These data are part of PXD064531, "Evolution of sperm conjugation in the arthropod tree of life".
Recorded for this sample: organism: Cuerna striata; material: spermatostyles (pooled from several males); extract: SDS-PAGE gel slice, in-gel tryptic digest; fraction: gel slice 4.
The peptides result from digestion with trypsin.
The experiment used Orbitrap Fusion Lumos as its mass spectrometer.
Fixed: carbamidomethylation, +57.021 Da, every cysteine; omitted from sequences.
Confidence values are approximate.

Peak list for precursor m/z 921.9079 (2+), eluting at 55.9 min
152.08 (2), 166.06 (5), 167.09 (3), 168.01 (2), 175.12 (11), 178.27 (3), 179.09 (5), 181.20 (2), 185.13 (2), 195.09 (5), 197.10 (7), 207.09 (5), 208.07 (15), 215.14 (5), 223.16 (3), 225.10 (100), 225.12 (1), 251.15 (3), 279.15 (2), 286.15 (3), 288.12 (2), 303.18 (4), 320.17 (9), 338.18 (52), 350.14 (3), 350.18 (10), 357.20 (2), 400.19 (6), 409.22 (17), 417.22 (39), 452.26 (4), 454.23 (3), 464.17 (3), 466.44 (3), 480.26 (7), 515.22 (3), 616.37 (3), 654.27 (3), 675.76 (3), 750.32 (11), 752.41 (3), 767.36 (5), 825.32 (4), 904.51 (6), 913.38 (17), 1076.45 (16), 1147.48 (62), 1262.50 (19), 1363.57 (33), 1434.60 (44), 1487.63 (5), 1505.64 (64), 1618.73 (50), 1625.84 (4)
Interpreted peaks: 175.12 (y1), 303.18 (y2), 417.22 (y3), 750.32 (y6), 913.38 (y7), 1076.45 (y8), 1147.48 (y9), 1262.50 (y10), 1363.57 (y11), 1434.60 (y12), 1505.64 (y13), 1618.73 (y14), 225.10 (b2), 338.18 (b3), 409.22 (b4), 480.26 (b5), 286.15 (y2-NH3), 400.19 (y3-NH3), 515.22 (y4-NH3), 1487.63 (y13-H2O), 207.09 (b2-H2O), 320.17 (b3-H2O), 197.10 (a2), 452.26 (a5), 223.16 (internal-HL-CO), 251.15 (internal-HL), 288.12 (internal-ATD), 350.14 (internal-DAY)
Plausible peptides:
1. SHLAATDAYYSMDNQR: 99%
Modifications: none | Elemental formula: C77H115N23O28S | Monoisotopic mass: 1841.8003 Da | Precursor error: +0.5 ppm | Share of listed intensity explained: 85% | Backbone bonds with an ion: 12 of 15 | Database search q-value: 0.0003